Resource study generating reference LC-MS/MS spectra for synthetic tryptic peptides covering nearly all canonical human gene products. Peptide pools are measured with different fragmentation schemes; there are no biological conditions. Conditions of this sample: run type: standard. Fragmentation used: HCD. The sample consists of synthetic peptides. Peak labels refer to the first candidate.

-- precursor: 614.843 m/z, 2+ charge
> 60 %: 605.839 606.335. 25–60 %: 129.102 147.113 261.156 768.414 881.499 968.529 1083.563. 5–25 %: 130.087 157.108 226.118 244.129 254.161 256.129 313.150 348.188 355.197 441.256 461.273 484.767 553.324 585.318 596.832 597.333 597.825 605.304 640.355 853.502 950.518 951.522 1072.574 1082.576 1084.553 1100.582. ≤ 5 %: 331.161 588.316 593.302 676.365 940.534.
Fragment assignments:
| m/z | ion |
|---|---|
| 147.113 | y(1) |
| 261.156 | y(2) |
| 348.188 | y(3) |
| 461.273 | y(4) |
| 676.365 | y(6) |
| 1072.574 | y(9) |
| 254.161 | b(2) |
| 553.324 | b(4) |
| 640.355 | b(5) |
| 768.414 | b(6) |
| 881.499 | b(7) |
| 441.256 | b(7)²⁺ |
| 968.529 | b(8) |
| 484.767 | b(8)²⁺ |
| 1082.576 | b(9) |
| 129.102 | y(1)-H2O |
| 130.087 | y(1)-NH3 |
| 244.129 | y(2)-NH3 |
| 331.161 | y(3)-NH3 |
| 950.518 | b(8)-H2O |
| 853.502 | a(7) |
| 940.534 | a(8) |
| 605.839 | precursor-H2O²⁺ |
| 606.335 | precursor-NH3²⁺ |
| 951.522 | b(8)-H2O M+1 |
Assignment: RPWLSQLSNK, high
Mods: none
Elemental formula: C55H89N17O15
Matched intensity: 77%
Precursor neutral mass: 1227.671 Da
Order not fixed by the main ion series: W3-L4